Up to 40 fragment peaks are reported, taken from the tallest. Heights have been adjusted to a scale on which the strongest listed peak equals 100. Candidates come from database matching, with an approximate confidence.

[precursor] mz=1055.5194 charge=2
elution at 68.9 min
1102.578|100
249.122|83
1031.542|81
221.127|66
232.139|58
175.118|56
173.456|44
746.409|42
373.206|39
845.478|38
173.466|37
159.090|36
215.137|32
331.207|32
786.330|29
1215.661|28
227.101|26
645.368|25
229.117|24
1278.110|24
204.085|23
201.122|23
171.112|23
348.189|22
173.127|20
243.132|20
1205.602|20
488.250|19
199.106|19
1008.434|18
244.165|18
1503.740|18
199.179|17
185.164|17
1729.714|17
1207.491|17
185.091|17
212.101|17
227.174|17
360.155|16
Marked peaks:
mz,ion
173.127,VT-CO internal
175.118,y1
201.122,VT internal
221.127,a2
229.117,EV internal
232.139,y2
249.122,b2
331.207,y3
348.189,b3
645.368,y6
746.409,y7
845.478,y8
1008.434,b9
1031.542,y10
1102.578,y11
1215.661,y12
1503.740,y14
Best hit: TFVSN[+0.9840]GC[+57.0215]QIAGEVTNSIVGR (strong, 95%)
Calculated monoisotopic mass: 2109.0161 Da
Mass error: +3.9 ppm
Intensity explained: 57%
Bonds covered: 12 of 19
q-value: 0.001
Observed mass: 2109.024 Da
Residues whose order the peaks leave open: T1-F2, S4-G6, C7-Q8, G11-E12, N15-I17

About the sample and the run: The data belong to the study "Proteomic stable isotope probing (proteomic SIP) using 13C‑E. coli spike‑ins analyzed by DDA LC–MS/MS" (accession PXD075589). Sample conditions: organism: mouse gut microbiome with Escherichia coli spike-in; material: feces peptides spiked with E. coli peptides; treatment: 13C-labeled E. coli peptide spike-in; dose: 50 atom% 13C. Proteins were proteolysed with trypsin. The fragmentation method was HCD, and the measurements were made on Orbitrap Fusion.